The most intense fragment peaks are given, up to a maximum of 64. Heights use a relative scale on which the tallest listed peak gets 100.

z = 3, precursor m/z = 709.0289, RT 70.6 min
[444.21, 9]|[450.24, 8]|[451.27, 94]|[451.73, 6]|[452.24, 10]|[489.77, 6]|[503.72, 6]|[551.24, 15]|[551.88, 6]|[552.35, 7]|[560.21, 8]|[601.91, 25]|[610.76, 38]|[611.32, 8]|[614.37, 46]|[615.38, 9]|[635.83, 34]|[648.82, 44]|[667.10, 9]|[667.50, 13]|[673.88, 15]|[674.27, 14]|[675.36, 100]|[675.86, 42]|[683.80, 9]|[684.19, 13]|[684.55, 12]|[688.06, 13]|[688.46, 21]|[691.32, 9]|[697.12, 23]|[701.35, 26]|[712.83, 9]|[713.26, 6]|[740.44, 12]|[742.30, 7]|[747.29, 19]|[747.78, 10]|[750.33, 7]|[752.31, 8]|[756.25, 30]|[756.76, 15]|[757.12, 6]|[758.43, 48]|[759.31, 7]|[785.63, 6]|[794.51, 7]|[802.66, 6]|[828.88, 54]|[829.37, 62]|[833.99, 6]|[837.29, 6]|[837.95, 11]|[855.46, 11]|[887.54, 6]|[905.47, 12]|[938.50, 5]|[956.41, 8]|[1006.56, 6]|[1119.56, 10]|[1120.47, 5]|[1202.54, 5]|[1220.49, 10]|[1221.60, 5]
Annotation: 451.27 is y1; 503.72 is y6(2+); 551.24 is b7-H2O(2+); 560.21 is b7(2+); 601.91 is b8-H2O(2+); 610.76 is b8(2+); 614.37 is y2; 615.38 is y2 13C; 635.83 is y8(2+); 674.27 is b4-H2O; 675.36 is b9-H2O(2+) or b4-NH3; 684.19 is b9(2+); 701.35 is y3; 712.83 is b10(2+); 740.44 is y4-H2O; 747.29 is b11-H2O(2+); 756.25 is b11(2+); 758.43 is y4; 759.31 is y4 13C; 828.88 is b12-H2O(2+); 837.95 is b12(2+); 855.46 is b5; 887.54 is y5-H2O; 905.47 is y5; 938.50 is b6-H2O; 956.41 is b6; 1006.56 is y6; 1119.56 is b7; 1120.47 is b7 13C; 1202.54 is b8-H2O; 1220.49 is b8; 1221.60 is b8 13C
Leading candidate: (+304.21)-DNTGYTYTFGSYK(+304.21)
P(correct): 99%
Modifications: a TMTpro tag on the N-terminus and a TMTpro tag on K13
Molecular formula: C85[13C]14H143N17[15N]4O30
Matched intensity: 63%
Backbone bonds with an ion: 8 of 12
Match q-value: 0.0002
Source protein: Competence-like protein (KY5_2290, A0A291Q6Y2)
Measured neutral mass: 2124.065 Da

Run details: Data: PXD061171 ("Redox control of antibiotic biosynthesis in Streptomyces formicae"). The origin of the sample is Streptomyces formicae. Digest: trypsin. The peptide ions were fragmented by CID; the mass spectrometer was Orbitrap Eclipse. Fragment m/z values are accurate only to about 0.5.